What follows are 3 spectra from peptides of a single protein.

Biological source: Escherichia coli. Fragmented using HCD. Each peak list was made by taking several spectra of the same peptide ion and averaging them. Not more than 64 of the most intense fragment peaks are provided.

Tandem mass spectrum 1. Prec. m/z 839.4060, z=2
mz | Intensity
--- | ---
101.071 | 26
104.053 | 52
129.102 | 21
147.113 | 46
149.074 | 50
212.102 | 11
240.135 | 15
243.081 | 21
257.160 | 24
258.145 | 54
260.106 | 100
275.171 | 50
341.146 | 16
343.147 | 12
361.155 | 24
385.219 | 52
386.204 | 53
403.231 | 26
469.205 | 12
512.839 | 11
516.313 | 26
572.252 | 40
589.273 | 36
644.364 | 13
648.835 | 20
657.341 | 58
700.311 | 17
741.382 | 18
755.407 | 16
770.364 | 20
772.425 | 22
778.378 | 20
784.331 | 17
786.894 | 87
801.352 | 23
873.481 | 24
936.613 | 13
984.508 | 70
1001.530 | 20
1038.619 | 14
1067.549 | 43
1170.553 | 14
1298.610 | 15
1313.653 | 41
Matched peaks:
- y1 +K, 147.113
- y2 +Q, 275.171
- y3 +Q, 403.231
- y4 +I, 516.313
- y5 +Q, 644.364
- y6 +Q, 772.425
- y7 +T, 873.481
- y8 +Q, 1001.530
- b2 +MQ, 260.106
- b3 +T, 361.155
- y1-H2O, 129.102
- y2-H2O, 257.160
- y2-NH3, 258.145
- y3-H2O, 385.219
- y3-NH3, 386.204
- y6-NH3, 755.407
- y8-NH3, 984.508
- b2-NH3, 243.081
- b3-H2O, 343.147
- imm Q, 101.071
- imm M, 104.053
Ranking:
1) MQTQM[+57.0215]QTQQIQQK: very strong

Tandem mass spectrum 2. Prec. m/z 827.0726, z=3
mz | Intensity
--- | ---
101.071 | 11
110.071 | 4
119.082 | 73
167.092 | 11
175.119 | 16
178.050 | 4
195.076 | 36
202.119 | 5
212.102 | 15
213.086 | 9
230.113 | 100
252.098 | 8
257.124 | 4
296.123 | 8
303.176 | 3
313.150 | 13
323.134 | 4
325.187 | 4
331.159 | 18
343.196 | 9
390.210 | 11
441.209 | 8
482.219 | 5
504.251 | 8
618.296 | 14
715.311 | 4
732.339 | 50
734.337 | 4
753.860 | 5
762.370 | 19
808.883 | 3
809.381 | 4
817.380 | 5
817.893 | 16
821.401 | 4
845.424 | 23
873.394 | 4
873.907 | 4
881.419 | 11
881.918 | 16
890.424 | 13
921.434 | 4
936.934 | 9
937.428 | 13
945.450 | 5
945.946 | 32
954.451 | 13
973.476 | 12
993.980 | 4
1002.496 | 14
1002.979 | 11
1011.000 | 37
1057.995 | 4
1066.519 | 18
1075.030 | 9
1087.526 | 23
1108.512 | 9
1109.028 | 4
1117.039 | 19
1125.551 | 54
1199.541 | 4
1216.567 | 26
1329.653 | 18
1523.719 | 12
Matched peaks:
- y1 +R, 175.119
- y2 +Q, 303.176
- y3 +S, 390.210
- y4 +N, 504.251
- y5 +N, 618.296
- y6 +N, 732.339
- y7 +I, 845.424
- y8 +Q, 973.476
- y9 +N, 1087.526
- y10 +E, 1216.567
- y11 +L, 1329.653
- y12 +H[+57.0215], 1523.719
- y12^2, 762.370
- y14^2 +QQ, 890.424
- y15^2 +Q, 954.451
- y16^2 +L, 1011.000
- y17^2 +Q, 1075.030
- y18^2 +T, 1125.551
- b2 +TQ, 230.113
- b3 +T, 331.159
- b12^2, 753.860
- b13^2 +Q, 817.893
- y6-NH3, 715.311
- y10-NH3, 1199.541
- y14-H2O^2, 881.419
- y14-NH3^2, 881.918
- y15-H2O^2, 945.450
- y15-NH3^2, 945.946
- y16-NH3^2, 1002.496
- y17-NH3^2, 1066.519
- y18-NH3^2, 1117.039
- b2-H2O, 212.102
- b2-NH3, 213.086
- b3-H2O, 313.150
- b4-H2O, 441.209
- b13-H2O^2, 808.883
- b13-NH3^2, 809.381
- a2, 202.119
- parent-NH3^3, 821.401
- int(QQ), 257.124
- int(TQL-H2O), 325.187
- int(TQL), 343.196
- imm Q, 101.071
- imm H, 110.071
Ranking:
1) TQTQLQQQH[+57.0215]LENQINNNSQR: very strong

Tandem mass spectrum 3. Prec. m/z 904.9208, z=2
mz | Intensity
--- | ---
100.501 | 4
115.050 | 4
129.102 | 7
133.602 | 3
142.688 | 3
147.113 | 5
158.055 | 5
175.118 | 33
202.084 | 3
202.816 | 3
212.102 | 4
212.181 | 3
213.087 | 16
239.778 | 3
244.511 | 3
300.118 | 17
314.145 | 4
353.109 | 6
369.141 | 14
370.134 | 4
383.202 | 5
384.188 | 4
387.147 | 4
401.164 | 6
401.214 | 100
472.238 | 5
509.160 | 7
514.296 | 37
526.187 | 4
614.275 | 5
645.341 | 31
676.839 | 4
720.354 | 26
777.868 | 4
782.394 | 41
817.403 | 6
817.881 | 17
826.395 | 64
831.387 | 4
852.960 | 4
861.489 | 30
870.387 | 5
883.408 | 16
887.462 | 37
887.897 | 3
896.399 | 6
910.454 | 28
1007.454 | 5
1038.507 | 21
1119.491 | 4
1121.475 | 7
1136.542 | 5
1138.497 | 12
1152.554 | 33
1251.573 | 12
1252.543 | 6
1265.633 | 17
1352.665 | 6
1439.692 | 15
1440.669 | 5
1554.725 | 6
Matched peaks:
- y1 +R, 175.118
- y3 +PE, 401.214
- y4 +L, 514.296
- y5 +M, 645.341
- y6 +H, 782.394
- y7 +Q, 910.454
- y8 +Q, 1038.507
- y9 +N, 1152.554
- y10 +L, 1265.633
- y11 +S, 1352.665
- y11^2, 676.839
- y12 +S, 1439.692
- y12^2, 720.354
- y13 +D, 1554.725
- y13^2, 777.868
- y14^2 +P, 826.395
- b1 +[+43.0058]-N, 158.055
- b3 +PD, 370.134
- y3-H2O, 383.202
- y3-NH3, 384.188
- b3-NH3, 353.109
- b5-H2O, 526.187
- parent-NH3^2, 896.399
- int(PD), 213.087
- int(PDS), 300.118
- int(PDSS), 387.147
- int(PDSSLN), 614.275
Ranking:
1) [+43.0058]-NPDSSLNQQHMLPER: very strong

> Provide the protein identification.
Uncharacterized protein YhhA (yhhA, P0ADX7).

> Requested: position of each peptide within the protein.
MQTQMQTQQIQQK (39-51), TQTQLQQQHLENQINNNSQR (60-79), NPDSSLNQQHMLPER (109-123).

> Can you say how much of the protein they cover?
48 of 146 residues; coverage 33%.